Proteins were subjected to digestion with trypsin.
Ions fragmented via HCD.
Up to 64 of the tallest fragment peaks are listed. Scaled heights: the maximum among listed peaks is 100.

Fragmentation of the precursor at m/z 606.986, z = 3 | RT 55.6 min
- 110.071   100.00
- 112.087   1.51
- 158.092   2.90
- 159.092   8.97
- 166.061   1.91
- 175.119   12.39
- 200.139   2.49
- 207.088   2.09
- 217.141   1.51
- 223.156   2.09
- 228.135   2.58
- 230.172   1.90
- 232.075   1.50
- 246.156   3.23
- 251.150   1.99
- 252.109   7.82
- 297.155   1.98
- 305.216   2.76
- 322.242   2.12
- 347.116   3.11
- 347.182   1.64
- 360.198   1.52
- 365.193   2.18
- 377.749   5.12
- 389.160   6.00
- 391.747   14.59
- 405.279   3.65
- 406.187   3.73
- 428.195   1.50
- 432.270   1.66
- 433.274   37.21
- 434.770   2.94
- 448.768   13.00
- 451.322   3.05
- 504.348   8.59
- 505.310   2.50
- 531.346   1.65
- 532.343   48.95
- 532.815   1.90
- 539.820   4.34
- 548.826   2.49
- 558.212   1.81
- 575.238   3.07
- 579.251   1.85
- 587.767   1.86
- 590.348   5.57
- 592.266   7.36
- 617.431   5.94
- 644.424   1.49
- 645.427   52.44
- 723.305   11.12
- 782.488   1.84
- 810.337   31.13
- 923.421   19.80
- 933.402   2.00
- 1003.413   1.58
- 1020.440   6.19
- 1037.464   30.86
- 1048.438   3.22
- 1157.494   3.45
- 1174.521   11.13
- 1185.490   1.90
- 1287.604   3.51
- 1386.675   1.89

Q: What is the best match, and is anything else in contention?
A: (tmtpro)-QVLHNLSMWC(cam)AR (firm, 99%)

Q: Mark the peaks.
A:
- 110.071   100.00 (H immonium)
- 112.087   1.51 (R-NH3 immonium)
- 158.092   2.90 (y1-NH3)
- 159.092   8.97 (W immonium)
- 166.061   1.91 (n/a)
- 175.119   12.39 (y1)
- 200.139   2.49 (NL-CO internal)
- 207.088   2.09 (n/a)
- 217.141   1.51 (n/a)
- 223.156   2.09 (LH-CO internal)
- 228.135   2.58 (NL internal)
- 230.172   1.90 (n/a)
- 232.075   1.50 (C(cam)A internal)
- 246.156   3.23 (y2)
- 251.150   1.99 (LH internal)
- 252.109   7.82 (HN internal)
- 297.155   1.98 (n/a)
- 305.216   2.76 (intact tag)
- 322.242   2.12 (n/a)
- 347.116   3.11 (WC(cam) internal)
- 347.182   1.64 (n/a)
- 360.198   1.52 (n/a)
- 365.193   2.18 (LHN internal)
- 377.749   5.12 (n/a)
- 389.160   6.00 (y3-NH3)
- 391.747   14.59 (b4++)
- 405.279   3.65 (a1)
- 406.187   3.73 (y3)
- 428.195   1.50 (n/a)
- 432.270   1.66 (n/a)
- 433.274   37.21 (b1)
- 434.770   2.94 (n/a)
- 448.768   13.00 (b5++)
- 451.322   3.05 (n/a)
- 504.348   8.59 (a2)
- 505.310   2.50 (b6++)
- 531.346   1.65 (n/a)
- 532.343   48.95 (b2)
- 532.815   1.90 (n/a)
- 539.820   4.34 (b7-H2O++)
- 548.826   2.49 (b7++)
- 558.212   1.81 (n/a)
- 575.238   3.07 (y4-NH3)
- 579.251   1.85 (y9-NH3++)
- 587.767   1.86 (y9++)
- 590.348   5.57 (n/a)
- 592.266   7.36 (y4)
- 617.431   5.94 (a3)
- 644.424   1.49 (n/a)
- 645.427   52.44 (b3)
- 723.305   11.12 (y5)
- 782.488   1.84 (b4)
- 810.337   31.13 (y6)
- 923.421   19.80 (y7)
- 933.402   2.00 (n/a)
- 1003.413   1.58 (n/a)
- 1020.440   6.19 (y8-NH3)
- 1037.464   30.86 (y8)
- 1048.438   3.22 (n/a)
- 1157.494   3.45 (y9-NH3)
- 1174.521   11.13 (y9)
- 1185.490   1.90 (n/a)
- 1287.604   3.51 (y10)
- 1386.675   1.89 (y11)

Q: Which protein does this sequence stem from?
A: Replication factor C subunit 1 (RFC1, P35251), residues 813 to 824.

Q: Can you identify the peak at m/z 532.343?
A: m/z 532.343 is assigned as b2, that is, the first 2 residues (QV), charge 1+.

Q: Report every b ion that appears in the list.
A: b1, b2, b3, b4, b5, b6 and b7.